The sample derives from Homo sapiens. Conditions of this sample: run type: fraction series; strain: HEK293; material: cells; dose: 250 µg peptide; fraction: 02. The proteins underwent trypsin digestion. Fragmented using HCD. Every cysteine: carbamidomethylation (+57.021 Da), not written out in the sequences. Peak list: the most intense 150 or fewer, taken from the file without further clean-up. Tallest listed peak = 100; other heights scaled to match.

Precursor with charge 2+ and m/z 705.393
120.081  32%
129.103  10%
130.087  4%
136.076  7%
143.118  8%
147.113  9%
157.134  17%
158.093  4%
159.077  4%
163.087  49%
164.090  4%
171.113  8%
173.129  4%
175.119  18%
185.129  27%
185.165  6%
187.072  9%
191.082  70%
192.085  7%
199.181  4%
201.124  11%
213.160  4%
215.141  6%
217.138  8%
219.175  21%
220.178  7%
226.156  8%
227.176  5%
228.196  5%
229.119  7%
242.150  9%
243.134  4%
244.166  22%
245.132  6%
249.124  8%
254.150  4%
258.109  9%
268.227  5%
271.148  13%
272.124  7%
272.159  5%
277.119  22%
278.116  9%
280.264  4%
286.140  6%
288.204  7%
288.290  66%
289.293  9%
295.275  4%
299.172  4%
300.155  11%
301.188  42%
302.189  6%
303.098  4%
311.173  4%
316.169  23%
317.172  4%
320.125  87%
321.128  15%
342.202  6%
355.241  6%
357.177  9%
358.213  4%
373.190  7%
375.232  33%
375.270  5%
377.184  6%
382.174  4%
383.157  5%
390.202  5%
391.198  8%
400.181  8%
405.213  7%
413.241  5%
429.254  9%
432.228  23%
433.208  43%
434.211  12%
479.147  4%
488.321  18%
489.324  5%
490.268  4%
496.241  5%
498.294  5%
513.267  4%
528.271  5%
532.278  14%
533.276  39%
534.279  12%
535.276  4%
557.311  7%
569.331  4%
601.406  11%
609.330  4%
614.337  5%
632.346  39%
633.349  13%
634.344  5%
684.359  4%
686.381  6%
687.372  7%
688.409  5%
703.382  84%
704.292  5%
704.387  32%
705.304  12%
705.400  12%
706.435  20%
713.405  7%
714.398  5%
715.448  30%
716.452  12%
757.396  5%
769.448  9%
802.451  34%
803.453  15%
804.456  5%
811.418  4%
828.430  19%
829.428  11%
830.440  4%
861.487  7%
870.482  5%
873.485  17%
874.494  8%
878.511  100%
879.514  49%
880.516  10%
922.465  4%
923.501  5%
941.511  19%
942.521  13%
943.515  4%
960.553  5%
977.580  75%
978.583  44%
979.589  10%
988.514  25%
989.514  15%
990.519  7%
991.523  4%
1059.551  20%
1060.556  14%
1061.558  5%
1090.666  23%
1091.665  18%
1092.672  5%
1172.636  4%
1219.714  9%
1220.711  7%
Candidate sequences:
- (carb)-FEIVYNLLSLR 99%
Modifications: carbamylation on the N-terminus
Chemical formula: C66H104N16O18
Calculated monoisotopic mass: 1408.7715 Da
Explained intensity: 45%
Protein: NADH dehydrogenase [ubiquinone] iron-sulfur protein 3, mitochondrial (NDUFS3, O75489)
Residues: 126-136
Measured neutral mass: 1408.771 Da
Order not fixed by the main ion series: none
Annotation:
imm. F: 120.081
imm. Y: 136.076
y1-NH3: 158.093
a1: 163.087
a1 13C: 164.090
LS-CO internal: 173.129
y1: 175.119
IV-CO internal: 185.165
b1: 191.082
b1 13C: 192.085
LL-CO internal: 199.181
LS internal: 201.124
IV internal: 213.160
EI-CO internal: 215.141
LL internal: 227.176
EI internal: 243.134
YN internal: 278.116
y2: 288.204
b2: 320.125
b2 13C: 321.128
EIV internal: 342.202
y3-NH3: 358.213
y3: 375.232
VYN internal: 377.184
YNL internal: 391.198
a3: 405.213
b3: 433.208
b3 13C: 434.211
y4: 488.321
y4 13C: 489.324
IVYN internal: 490.268
b4: 532.278
y5: 601.406
p++: 705.400
y6: 715.448
y6 13C: 716.452
y7-NH3: 861.487
y7: 878.511
y7 13C: 879.514
y7 13C2: 880.516
b7: 922.465
y8-NH3: 960.553
y8: 977.580
y8 13C: 978.583
y8 13C2: 979.589
y9: 1090.666
y9 13C: 1091.665
y9 13C2: 1092.672
y10: 1219.714
y10 13C: 1220.711